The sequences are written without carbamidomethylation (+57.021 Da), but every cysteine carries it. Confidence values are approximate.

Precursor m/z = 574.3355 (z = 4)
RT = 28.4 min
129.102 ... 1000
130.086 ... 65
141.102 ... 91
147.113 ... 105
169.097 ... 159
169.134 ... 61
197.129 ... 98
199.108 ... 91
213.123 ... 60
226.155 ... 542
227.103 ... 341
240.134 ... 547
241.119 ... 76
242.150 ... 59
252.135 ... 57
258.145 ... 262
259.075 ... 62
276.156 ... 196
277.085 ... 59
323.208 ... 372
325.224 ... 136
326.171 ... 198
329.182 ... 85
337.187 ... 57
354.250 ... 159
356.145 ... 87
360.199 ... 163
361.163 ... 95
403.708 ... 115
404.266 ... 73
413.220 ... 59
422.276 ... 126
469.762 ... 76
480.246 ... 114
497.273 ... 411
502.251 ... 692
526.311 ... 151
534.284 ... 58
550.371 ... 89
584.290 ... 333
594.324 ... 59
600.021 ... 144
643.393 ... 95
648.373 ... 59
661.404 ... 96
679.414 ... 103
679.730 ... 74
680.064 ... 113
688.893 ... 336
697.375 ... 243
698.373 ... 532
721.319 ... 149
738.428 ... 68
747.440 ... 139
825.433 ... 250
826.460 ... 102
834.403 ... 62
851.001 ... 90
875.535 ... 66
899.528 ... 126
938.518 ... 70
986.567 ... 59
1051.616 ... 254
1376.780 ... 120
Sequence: KEPAAPPKVPEVPKKPVPEEK (0.99)
Formula: C106H176N26O30 | Calculated monoisotopic mass: 2293.3046 Da | Explained intensity: 79% | Protein match: Titin (TTN, Q8WZ42) | Location: 10263-10283 | Organism: Homo sapiens | Neutral mass: 2293.313 Da
Identified fragments:
129.102 ... 1000 <y1-H2O>
130.086 ... 65 <y1-NH3>
141.102 ... 91 <unknown>
147.113 ... 105 <y1>
169.097 ... 159 <b3-H2O++>
169.134 ... 61 <internal-VP-CO>
197.129 ... 98 <internal-VP>
199.108 ... 91 <internal-EP-CO>
213.123 ... 60 <unknown>
226.155 ... 542 <internal-PK>
227.103 ... 341 <internal-EP>
240.134 ... 547 <b2-H2O>
241.119 ... 76 <b2-NH3>
242.150 ... 59 <unknown>
252.135 ... 57 <unknown>
258.145 ... 262 <b2>
259.075 ... 62 <unknown>
276.156 ... 196 <y2>
277.085 ... 59 <unknown>
323.208 ... 372 <internal-PPK>
325.224 ... 136 <internal-PKV>
326.171 ... 198 <internal-VPE>
329.182 ... 85 <unknown>
337.187 ... 57 <b3-H2O>
354.250 ... 159 <internal-PKK>
356.145 ... 87 <internal-PEE>
360.199 ... 163 <unknown>
361.163 ... 95 <unknown>
403.708 ... 115 <unknown>
404.266 ... 73 <unknown>
413.220 ... 59 <unknown>
422.276 ... 126 <internal-PPKV>
469.762 ... 76 <unknown>
480.246 ... 114 <b5-NH3>
497.273 ... 411 <b5>
502.251 ... 692 <y4>
526.311 ... 151 <y9++>
534.284 ... 58 <unknown>
550.371 ... 89 <internal-PKKPV>
584.290 ... 333 <y5-NH3>
594.324 ... 59 <b6>
600.021 ... 144 <y16+++>
643.393 ... 95 <unknown>
648.373 ... 59 <internal-PPKVPE>
661.404 ... 96 <unknown>
679.414 ... 103 <internal-PEVPKK>
679.730 ... 74 <y19+++>
680.064 ... 113 <y19+++ isotope>
688.893 ... 336 <y12++>
697.375 ... 243 <unknown>
698.373 ... 532 <y6>
721.319 ... 149 <unknown>
738.428 ... 68 <y13++>
747.440 ... 139 <unknown>
825.433 ... 250 <unknown>
826.460 ... 102 <y7>
834.403 ... 62 <unknown>
851.001 ... 90 <y15++>
875.535 ... 66 <unknown>
899.528 ... 126 <y16++>
938.518 ... 70 <unknown>
986.567 ... 59 <unknown>
1051.616 ... 254 <y9>
1376.780 ... 120 <y12>

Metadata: Material from Homo sapiens was analysed. Digested with trypsin. Acquired with HCD fragmentation.